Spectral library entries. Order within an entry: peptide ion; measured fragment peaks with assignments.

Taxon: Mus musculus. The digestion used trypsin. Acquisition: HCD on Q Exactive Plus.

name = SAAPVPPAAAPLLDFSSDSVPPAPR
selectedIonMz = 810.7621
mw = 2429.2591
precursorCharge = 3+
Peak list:
[169.133 141] [PV-CO internal]
[175.118 229] [y(1)]
[197.128 100] [PV internal]
[199.107 82]
[201.123 129] [LD-CO internal]
[215.138 97]
[226.117 85]
[227.102 93]
[229.117 82] [LD internal]
[230.113 91] [b(3)]
[235.107 254] [FS internal]
[263.102 267] [DF internal]
[266.150 121] [PPA internal]
[269.160 214] [y(5)^2]
[272.171 160] [y(2)]
[327.166 130] [b(4)]
[337.186 85] [PPAA internal]
[376.186 141] [LDF internal]
[408.225 175] [b(5)-H2O]
[426.233 101] [b(5)]
[439.254 128] [PLLD internal]
[440.260 154] [y(4)]
[520.283 81] [y(5)-NH3]
[537.314 999] [y(5)]
[723.410 139] [y(7)]
[833.445 118] [b(10)]
[846.477 193]
[847.467 118]
[888.448 97]
[889.440 87]
[919.448 136]
[925.472 135] [y(9)]
[963.554 96]
[1003.030 79] [y(20)^2]
[1003.516 111]
[1012.504 127] [y(10)]
[1081.550 101]
[1145.550 267]
[1159.580 109] [y(11)]
[1274.595 84] [y(12)]
Confidence in the match: 99%

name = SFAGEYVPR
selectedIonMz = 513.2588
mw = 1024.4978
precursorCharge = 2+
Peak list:
[72.081 270] [immonium V]
[74.060 52]
[84.045 99] [immonium E-H2O]
[84.081 138]
[86.097 632]
[87.056 75]
[101.071 85]
[102.055 64] [immonium E]
[104.053 201]
[110.071 161]
[120.081 434] [immonium F]
[129.102 187]
[130.086 63]
[136.075 157] [immonium Y]
[147.112 111]
[158.100 138]
[162.091 64]
[171.113 55]
[175.119 199] [y(1)]
[203.121 422]
[207.112 999] [a(2)]
[223.107 103]
[231.115 65]
[233.164 151]
[235.107 315] [b(2)]
[240.134 52]
[255.144 97] [y(2)-NH3]
[261.159 58]
[272.171 179] [y(2)]
[294.147 59]
[371.236 56] [y(3)]
[425.186 55]
[534.302 225] [y(4)]
[651.294 62]
[663.342 63] [y(5)]
[720.365 384] [y(6)]
[731.413 143]
[764.374 107]
[791.402 569] [y(7)]
[795.408 103]
Confidence in the match: 99%